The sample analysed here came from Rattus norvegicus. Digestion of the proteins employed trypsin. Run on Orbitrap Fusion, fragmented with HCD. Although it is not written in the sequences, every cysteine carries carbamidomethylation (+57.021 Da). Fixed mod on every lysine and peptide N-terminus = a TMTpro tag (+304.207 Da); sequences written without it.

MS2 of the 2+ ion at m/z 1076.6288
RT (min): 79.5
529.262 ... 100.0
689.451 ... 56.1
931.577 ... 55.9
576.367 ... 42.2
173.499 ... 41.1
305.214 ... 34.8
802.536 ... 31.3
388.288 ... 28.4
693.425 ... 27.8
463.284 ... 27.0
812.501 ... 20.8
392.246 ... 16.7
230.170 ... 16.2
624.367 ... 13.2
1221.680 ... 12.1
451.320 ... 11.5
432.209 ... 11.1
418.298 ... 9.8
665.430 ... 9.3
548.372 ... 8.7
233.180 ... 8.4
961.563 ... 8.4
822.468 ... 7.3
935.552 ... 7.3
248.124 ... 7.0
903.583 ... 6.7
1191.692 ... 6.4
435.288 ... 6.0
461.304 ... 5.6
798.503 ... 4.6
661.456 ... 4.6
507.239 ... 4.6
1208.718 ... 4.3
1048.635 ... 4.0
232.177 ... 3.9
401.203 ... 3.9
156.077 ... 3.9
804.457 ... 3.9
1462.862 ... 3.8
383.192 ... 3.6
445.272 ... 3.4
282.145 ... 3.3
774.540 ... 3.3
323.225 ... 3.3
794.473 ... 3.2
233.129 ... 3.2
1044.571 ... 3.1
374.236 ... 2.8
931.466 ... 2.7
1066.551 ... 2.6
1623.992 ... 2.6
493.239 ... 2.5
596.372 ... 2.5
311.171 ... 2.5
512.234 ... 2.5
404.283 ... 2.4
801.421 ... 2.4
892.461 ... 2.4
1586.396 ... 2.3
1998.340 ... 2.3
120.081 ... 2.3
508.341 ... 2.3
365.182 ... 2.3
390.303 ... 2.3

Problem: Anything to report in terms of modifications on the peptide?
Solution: No, none to report.

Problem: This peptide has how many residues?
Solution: 13 residues long.

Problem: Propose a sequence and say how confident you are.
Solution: SALIIEQRELEDK
Estimated confidence: 98%
Other possibilities: nothing close

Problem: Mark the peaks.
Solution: tag ion = 305.214, b1 = 392.246, a2 = 435.288, b2-H2O = 445.272, y1 = 451.320, b2 = 463.284, a3 = 548.372, b3 = 576.367, a4 = 661.456, b4 = 689.451, a5 = 774.540, b5 = 802.536, a6 = 903.583, b6 = 931.577, y7 = 1221.680